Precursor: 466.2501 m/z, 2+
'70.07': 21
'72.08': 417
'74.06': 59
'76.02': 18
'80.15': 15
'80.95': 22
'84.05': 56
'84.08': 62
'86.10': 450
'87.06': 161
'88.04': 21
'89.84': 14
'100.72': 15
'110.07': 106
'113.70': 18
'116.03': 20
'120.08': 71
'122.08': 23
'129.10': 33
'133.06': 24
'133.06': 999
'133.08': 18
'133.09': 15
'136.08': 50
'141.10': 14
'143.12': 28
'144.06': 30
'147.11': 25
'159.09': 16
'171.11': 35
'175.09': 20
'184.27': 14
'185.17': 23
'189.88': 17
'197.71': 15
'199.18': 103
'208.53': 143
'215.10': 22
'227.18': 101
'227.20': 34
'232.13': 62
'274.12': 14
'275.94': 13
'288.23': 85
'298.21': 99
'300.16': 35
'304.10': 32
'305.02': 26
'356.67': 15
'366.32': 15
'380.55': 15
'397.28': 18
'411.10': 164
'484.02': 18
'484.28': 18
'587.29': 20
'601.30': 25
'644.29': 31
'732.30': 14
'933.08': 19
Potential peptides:
* LLAVEACVN [probable]
PTMs: none | Calculated monoisotopic mass: 930.4845 Da | Precursor mass error: +1.3 ppm | Matched intensity: 65% | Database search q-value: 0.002 | Protein match: Serine/threonine-protein phosphatase 2A 65 kDa regulatory subunit A alpha isoform (Ppp2r1a, Q76MZ3) | Residues: 222-230 | Organism: Mus musculus | Neutral mass: 930.486 Da | Termini: one end was not made by the enzyme | Order not shown by the fragments: E5-C7
Ion assignments: 72.08: Imm-V | 84.05: Imm-E-H2O | 86.10: Imm-L/I | 87.06: Imm-N | 116.03: y1-NH3 | 133.06: y1 | 143.12: internal AV-CO | 171.11: internal AV | 199.18: a2 | 215.10: y2-NH3 | 227.18: b2 | 232.13: y2 | 274.12: internal ACV | 298.21: b3 | 300.16: internal AVE | 304.10: internal EAC | 397.28: b4

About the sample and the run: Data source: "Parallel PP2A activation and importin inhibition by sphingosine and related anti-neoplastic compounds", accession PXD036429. Material from Mus musculus was analysed. Conditions of this sample: material: recombinant PPP2R1A protein; treatment: 893-diazirine UV crosslinking; dose: 10 µM probe. Enzymatic digestion was performed using trypsin. The spectra come from Q Exactive HF, and fragmentation was by HCD.